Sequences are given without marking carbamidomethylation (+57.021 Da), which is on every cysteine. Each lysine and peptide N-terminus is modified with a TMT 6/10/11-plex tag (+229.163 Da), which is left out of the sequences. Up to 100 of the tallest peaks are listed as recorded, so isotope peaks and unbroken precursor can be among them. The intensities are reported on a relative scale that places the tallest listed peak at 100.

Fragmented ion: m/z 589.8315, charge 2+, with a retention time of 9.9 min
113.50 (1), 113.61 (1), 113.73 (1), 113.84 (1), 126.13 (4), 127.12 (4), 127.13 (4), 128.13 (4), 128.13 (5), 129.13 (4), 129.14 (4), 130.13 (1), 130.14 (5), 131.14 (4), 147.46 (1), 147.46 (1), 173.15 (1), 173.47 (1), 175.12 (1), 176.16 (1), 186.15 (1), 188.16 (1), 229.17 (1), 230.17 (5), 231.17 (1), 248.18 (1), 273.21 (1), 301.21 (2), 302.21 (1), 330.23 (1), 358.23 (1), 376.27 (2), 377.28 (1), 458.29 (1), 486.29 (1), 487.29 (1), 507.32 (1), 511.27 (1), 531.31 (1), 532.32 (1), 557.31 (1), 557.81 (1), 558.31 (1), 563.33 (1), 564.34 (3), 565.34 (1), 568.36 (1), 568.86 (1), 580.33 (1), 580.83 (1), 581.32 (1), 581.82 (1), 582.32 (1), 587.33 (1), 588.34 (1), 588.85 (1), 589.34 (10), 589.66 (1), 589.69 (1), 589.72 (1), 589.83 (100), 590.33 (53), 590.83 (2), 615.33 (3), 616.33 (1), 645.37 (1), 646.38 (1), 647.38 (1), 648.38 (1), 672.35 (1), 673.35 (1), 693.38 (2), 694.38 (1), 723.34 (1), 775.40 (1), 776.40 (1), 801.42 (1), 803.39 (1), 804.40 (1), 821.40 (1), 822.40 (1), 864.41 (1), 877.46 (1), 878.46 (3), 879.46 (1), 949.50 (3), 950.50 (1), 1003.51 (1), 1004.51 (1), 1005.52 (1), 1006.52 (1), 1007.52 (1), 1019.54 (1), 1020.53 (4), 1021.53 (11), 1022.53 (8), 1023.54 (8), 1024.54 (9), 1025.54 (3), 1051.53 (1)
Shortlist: {"AGQEGMK": "very strong"}
Error: -3.9 ppm
Explained intensity: 76%
Protein match: Dihydrolipoamide dehydrogenase (CTHT_0048590, G0SB20)
Species: Chaetomium thermophilum
Residues the ladder does not order: none
Ions assigned:
* 376.27 = y1
* 507.32 = y2
* 564.34 = y3
* 693.38 = y4
* 878.46 = y6
* 301.21 = b1
* 358.23 = b2
* 486.29 = b3
* 615.33 = b4
* 672.35 = b5
* 803.39 = b6
* 273.21 = a1
* 330.23 = a2
* 458.29 = a3
* 587.33 = a4
* 775.40 = a6
* 580.83 = precursor-18^2
* 581.32 = precursor-17^2
* 589.83 = precursor^2
* 230.17 = tag ion
* 126.13 = reporter
* 127.12 = reporter
* 127.13 = reporter
* 128.13 = reporter
* 128.13 = reporter
* 129.13 = reporter
* 129.14 = reporter
* 130.13 = reporter
* 130.14 = reporter
* 131.14 = reporter
* 231.17 = tag ion iso1
* 302.21 = b1 iso1
* 377.28 = y1 iso1
* 487.29 = b3 iso1
* 565.34 = y3 iso1
* 581.82 = precursor-17^2 iso1
* 582.32 = precursor-17^2 iso2
* 588.34 = a4 iso1
* 590.33 = precursor^2 iso1
* 590.83 = precursor^2 iso2
* 616.33 = b4 iso1
* 673.35 = b5 iso1
* 694.38 = y4 iso1
* 776.40 = a6 iso1
* 804.40 = b6 iso1
* 879.46 = y6 iso1

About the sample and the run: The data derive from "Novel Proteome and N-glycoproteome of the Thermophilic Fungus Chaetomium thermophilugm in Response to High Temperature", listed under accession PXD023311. This sample is of Thermochaetoides thermophila origin. The sample: strain: CGMCC 3.17990; material: mycelium; medium: CCM medium; time: 3 days growth; temperature: 30, 50 and 55 °C mixed in one TMT set; fraction: 14. Peptides were generated by digestion with trypsin. The instrument was Q Exactive Plus, and the fragmentation method was HCD.